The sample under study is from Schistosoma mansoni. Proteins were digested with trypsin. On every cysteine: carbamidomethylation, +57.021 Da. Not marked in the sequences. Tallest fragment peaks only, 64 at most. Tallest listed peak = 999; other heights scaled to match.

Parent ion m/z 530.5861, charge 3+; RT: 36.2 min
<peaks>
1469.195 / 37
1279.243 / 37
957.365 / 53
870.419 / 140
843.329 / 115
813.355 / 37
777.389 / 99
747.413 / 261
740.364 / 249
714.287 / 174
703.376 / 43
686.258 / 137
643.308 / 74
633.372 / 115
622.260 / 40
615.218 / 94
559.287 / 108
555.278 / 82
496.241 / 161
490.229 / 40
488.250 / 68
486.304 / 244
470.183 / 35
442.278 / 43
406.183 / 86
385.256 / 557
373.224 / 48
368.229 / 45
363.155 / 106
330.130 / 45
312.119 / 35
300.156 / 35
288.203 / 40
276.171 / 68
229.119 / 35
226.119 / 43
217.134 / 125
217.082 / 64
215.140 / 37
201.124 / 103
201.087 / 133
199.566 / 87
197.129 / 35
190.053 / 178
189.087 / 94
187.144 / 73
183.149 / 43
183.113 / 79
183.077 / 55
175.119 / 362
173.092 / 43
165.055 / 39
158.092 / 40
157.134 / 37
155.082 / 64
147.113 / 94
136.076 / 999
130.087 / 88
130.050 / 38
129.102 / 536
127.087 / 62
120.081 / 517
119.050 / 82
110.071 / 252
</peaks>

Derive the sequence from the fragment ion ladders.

From precursor m/z 530.5861 and charge 3+, the neutral mass comes to 1588.736 Da.

y series read C-terminus first; origin at water plus a proton (19.018):
y1 175.119: +156.101 = R
y2 288.203: +113.084 = L/I
y3 385.256: +97.053 = P
y4 486.304: +101.048 = T
y5 633.372: +147.068 = F
y6 747.413: +114.041 = N
Delta (MH+ - last y): 842.33 = a gap (residues unknown)

b ions: N-terminus first, starting mass one proton (1.007):
b2 217.082: +216.075 = possibly D + T, or E + S
b(n) 615.218: +398.136 = a gap (residues unknown)
b(n) 714.287: +99.069 = V
b(n) 843.329: +129.042 = E
b(n) 957.365: +114.036 = N

Partial sequence: <gap 216.075><gap 398.136>VENFTPLR. I and L are not distinguished.

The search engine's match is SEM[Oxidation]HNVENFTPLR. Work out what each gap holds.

The gap of 216.075 is SE, calculated 216.075.
The gap of 398.136 is M[Oxidation]HN, calculated 398.137.
Total: 1588.730 Da calculated, 1588.736 Da from the precursor.

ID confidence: very strong
Marked peaks: y1 = 175.12; y2 = 288.20; y3 = 385.26; y4 = 486.30; y5 = 633.37; y6 = 747.41; b2 = 217.08; b5 = 615.22; b6 = 714.29; b7 = 843.33; b8 = 957.37; y1-NH3 = 158.09; y3-NH3 = 368.23; b8-H2O++ = 470.18; a2 = 189.09; internal-VENF = 490.23; imm(H) = 110.07; imm(F) = 120.08
Probable second peptide in the scan: M[Oxidation]ANHSEYPFKDAY, 3+, precursor 530.23. Ions: y4 = 496.24; y5 = 643.31; b6 = 686.26; y6 = 740.36